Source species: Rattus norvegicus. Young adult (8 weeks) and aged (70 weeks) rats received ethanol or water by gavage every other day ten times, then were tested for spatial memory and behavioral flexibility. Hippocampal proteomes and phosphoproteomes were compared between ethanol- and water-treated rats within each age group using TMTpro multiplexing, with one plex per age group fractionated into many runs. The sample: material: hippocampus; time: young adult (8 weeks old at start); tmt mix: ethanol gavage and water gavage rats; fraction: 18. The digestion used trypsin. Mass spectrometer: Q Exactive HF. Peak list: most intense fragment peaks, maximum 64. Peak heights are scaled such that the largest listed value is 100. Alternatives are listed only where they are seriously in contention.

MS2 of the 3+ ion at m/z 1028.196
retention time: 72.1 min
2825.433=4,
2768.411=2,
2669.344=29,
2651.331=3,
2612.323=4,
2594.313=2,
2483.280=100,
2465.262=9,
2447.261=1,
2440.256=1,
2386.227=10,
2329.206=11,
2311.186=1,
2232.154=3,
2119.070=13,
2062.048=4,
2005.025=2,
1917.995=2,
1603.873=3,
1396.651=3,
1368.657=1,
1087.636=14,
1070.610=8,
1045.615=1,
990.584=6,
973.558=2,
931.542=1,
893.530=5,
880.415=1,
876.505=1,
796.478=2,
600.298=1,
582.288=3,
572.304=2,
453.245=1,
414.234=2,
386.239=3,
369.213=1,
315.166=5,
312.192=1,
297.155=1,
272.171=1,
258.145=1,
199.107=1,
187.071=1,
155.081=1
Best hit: SGLGVGEPGPLGGSGAGESQMGLPPPPASLRPR (99%)
Modifications: none
Elemental formula: C132H216N40O43S
Calculated mass: 3081.5666 Da
Matched intensity: 95%
Bonds covered: 18 of 32
Source protein: PDZ domain-containing protein GIPC1 (Gipc1, Q9Z254)
Location: 25-57
Species: Rattus norvegicus
Order taken from the database: S1-L3, G15-E18, S19-L23, P27-R31, P32-R33
Peak annotations: 272.17 = y2; 796.48 = y7; 893.53 = y8; 990.58 = y9; 1087.64 = y10; 1603.87 = y15; 1918.00 = y19; 2005.03 = y20; 2062.05 = y21; 2119.07 = y22; 2232.15 = y23; 2329.21 = y24; 2386.23 = y25; 2483.28 = y26; 2612.32 = y27; 2669.34 = y28; 2768.41 = y29; 2825.43 = y30; 258.15 = b3; 315.17 = b4; 414.23 = b5; 600.30 = b7; 876.51 = y8-NH3; 973.56 = y9-NH3; 1070.61 = y10-NH3; 2311.19 = y24-H2O; 2465.26 = y26-H2O; 2594.31 = y27-H2O; 2651.33 = y28-H2O; 297.16 = b4-H2O; 453.25 = b6-H2O; 582.29 = b7-H2O; 386.24 = a5; 572.30 = a7; 155.08 = int(PG); 187.07 = int(GE); 369.21 = int(PASL)